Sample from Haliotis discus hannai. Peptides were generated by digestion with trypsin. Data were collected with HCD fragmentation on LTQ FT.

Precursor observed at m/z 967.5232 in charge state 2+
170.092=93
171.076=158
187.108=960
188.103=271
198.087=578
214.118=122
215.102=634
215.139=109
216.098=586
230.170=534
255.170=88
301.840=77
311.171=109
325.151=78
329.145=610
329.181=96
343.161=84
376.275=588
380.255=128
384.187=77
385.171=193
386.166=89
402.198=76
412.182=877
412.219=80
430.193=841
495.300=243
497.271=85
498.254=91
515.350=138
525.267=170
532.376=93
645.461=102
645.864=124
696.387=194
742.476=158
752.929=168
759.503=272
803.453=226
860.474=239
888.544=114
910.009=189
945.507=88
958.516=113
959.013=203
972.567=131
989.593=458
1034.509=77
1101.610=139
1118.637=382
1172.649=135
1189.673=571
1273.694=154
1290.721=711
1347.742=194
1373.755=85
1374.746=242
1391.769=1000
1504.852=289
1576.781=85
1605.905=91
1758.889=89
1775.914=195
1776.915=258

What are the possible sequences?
{"DVNTLTTAETENLRK[TMT6plex]": 0.99}

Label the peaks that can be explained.
y1 (376.275) | y2 (532.376) | y3 (645.461) | y4 (759.503) | y5 (888.544) | y6 (989.593) | y7 (1118.637) | y8 (1189.673) | y9 (1290.721) | y9 2+ (645.864) | y10 (1391.769) | y10 2+ (696.387) | y11 (1504.852) | y11 2+ (752.929) | y12 (1605.905) | y12 2+ (803.453) | y13 2+ (860.474) | y14 2+ (910.009) | b2 (215.102) | b3 (329.145) | b4 (430.193) | y2-NH3 (515.350) | y4-NH3 (742.476) | y6-NH3 (972.567) | y7-NH3 (1101.610) | y8-NH3 (1172.649) | y9-NH3 (1273.694) | y10-H2O (1373.755) | y10-NH3 (1374.746) | b4-H2O (412.182) | b5-H2O (525.267) | a2 (187.108) | a4 (402.198) | precursor-H2O 2+ (958.516) | precursor-NH3 2+ (959.013) | NT-CO internal (188.103) | NT-H2O internal (198.087) | VN internal (214.118) | TL internal (215.139) | NT internal (216.098) | NTL-H2O internal (311.171) | NTL internal (329.181) | whole tag (230.170)

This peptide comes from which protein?
Hemocyanin type 1 (A0A7R6RYX0), residues 2526 to 2540 (other genes whose proteins hold it: 1).

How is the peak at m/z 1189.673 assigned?
The signal at m/z 1189.673 is annotated y8: the last 8 residues (AETENLRK), charge 1+.

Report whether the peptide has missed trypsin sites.
1, on the C-terminal side of R14.